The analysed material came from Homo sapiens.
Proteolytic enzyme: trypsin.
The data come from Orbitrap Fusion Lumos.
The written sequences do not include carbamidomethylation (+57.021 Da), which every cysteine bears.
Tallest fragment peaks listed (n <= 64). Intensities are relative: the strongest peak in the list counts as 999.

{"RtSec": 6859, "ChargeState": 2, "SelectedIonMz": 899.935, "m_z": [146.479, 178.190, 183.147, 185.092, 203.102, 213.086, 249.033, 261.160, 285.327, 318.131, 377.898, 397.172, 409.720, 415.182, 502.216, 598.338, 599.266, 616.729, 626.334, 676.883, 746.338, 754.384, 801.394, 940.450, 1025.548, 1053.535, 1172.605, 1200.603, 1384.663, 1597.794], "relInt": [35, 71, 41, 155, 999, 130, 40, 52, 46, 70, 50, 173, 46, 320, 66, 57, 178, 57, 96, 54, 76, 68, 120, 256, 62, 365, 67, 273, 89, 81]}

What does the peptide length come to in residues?
Residue count: 16.

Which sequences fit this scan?
FLLDHQGELFPSPDPS, very strong

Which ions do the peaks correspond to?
{"203.10": "y2", "1053.54": "b9", "415.18": "y4", "1200.60": "b10", "940.45": "b8", "599.27": "y6", "397.17": "y4-H2O", "185.09": "y2-H2O", "213.09": "internal-PD", "626.33": "b5", "746.34": "y7", "318.13": "y3", "754.38": "b6", "1172.61": "a10", "502.22": "y5", "598.34": "a5", "261.16": "b2"}

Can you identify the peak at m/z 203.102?
The peak at m/z 203.102 is the ion y2, which here means the last 2 residues (PS), charge 1+.

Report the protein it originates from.
Rho GTPase-activating protein 1 (ARHGAP1, Q07960), residues 422 to 437.

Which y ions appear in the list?
y2, y3, y4, y5, y6 and y7.